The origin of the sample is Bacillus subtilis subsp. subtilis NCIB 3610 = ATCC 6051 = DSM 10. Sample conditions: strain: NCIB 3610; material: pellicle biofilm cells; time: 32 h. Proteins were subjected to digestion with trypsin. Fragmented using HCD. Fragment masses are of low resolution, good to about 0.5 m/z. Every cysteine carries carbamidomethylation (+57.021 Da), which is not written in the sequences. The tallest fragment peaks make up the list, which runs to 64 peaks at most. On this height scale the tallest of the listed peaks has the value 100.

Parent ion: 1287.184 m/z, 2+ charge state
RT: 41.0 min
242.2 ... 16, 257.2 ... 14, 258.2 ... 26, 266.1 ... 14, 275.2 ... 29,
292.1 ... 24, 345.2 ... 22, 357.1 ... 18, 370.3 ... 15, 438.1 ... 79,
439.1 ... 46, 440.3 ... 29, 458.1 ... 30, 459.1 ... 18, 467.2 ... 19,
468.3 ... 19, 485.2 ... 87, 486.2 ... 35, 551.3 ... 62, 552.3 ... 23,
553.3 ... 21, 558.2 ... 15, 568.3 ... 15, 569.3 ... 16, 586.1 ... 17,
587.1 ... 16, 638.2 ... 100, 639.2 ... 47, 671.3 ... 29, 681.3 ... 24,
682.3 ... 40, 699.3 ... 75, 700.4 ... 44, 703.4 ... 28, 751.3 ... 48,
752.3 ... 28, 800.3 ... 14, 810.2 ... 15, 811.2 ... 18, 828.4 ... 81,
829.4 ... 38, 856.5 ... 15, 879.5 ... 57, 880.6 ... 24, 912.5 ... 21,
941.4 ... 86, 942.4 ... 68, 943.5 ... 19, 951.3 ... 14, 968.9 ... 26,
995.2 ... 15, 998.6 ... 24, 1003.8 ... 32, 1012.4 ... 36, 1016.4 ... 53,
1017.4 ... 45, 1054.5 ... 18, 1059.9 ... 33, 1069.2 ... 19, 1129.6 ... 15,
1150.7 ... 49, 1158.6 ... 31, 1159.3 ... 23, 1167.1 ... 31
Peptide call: KLGADTIEIGTGNSSIHQLSLYQK
Estimated confidence: firm, 99%
Calculated monoisotopic mass: 2572.3497 Da; Bond coverage: 15 of 23; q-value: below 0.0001; Protein match: Uncharacterized N-acetyltransferase YvbK (yvbK, O32248); Measured neutral mass: 2572.353 Da; Residues whose order the peaks leave open: K1-L2, G3-D5, T11-S15, Q23-K24
Matched peaks: [(242.2, "b2"), (275.2, "y2"), (438.1, "y3"), (467.2, "b5-H2O"), (485.2, "b5"), (486.2, "b5 iso1"), (551.3, "y4"), (552.3, "y4 iso1"), (558.2, "a6"), (569.3, "b6-NH3"), (586.1, "b6"), (638.2, "y5"), (639.2, "y5 iso1"), (671.3, "a7"), (681.3, "b7-H2O"), (682.3, "b7-NH3"), (699.3, "b7"), (700.4, "b7 iso1"), (751.3, "y6"), (752.3, "y6 iso1"), (800.3, "a8"), (810.2, "b8-H2O"), (828.4, "b8"), (829.4, "b8 iso1"), (879.5, "y7"), (880.6, "y7 iso1"), (941.4, "b9"), (998.6, "b10"), (1016.4, "y8"), (1129.6, "y9")]